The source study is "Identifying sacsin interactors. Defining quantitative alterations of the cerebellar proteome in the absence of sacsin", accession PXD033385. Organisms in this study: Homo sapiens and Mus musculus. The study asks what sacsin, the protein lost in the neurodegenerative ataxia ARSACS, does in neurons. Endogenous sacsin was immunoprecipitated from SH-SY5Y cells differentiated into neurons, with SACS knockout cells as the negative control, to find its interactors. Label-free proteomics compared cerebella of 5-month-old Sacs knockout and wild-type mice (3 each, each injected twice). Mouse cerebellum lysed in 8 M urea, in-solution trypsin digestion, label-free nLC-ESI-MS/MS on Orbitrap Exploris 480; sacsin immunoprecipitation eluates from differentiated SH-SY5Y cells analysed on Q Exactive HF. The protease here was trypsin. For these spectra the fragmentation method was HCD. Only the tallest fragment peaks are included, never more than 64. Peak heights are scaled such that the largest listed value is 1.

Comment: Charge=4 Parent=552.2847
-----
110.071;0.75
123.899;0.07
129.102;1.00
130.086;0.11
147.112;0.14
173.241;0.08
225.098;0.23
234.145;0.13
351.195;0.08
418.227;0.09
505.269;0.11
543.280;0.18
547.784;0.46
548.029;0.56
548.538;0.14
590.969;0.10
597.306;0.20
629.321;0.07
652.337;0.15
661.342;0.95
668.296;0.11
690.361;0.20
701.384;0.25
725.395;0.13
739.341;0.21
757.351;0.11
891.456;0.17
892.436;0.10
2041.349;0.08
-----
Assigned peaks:
110.071  H immonium
129.102  y1-H2O
130.086  y1-NH3
147.112  y1
225.098  b2
234.145  y2
351.195  y7^2
418.227  y4
505.269  y5
547.784  p-H2O^4
548.029  p-NH3^4
629.321  b18^3
652.337  y12-H2O^2
661.342  y12^2
668.296  b7-H2O
690.361  y20^3
701.384  y7
725.395  y13^2
739.341  b8-H2O
757.351  b8
891.456  y17^2
Best match: HSSLSSSAKPERHTPVSPSSK [99%]
Mods: none
Molecular formula: C92H152N30O33
Calculated mass: 2205.1138 Da
Precursor mass error: -1.9 ppm
Explained intensity: 86%
Protein: Ankyrin-2 (Ank2, Q8C8R3)
Order not shown by the fragments: S3-L4, S5-A8, P10-T14, P15-V16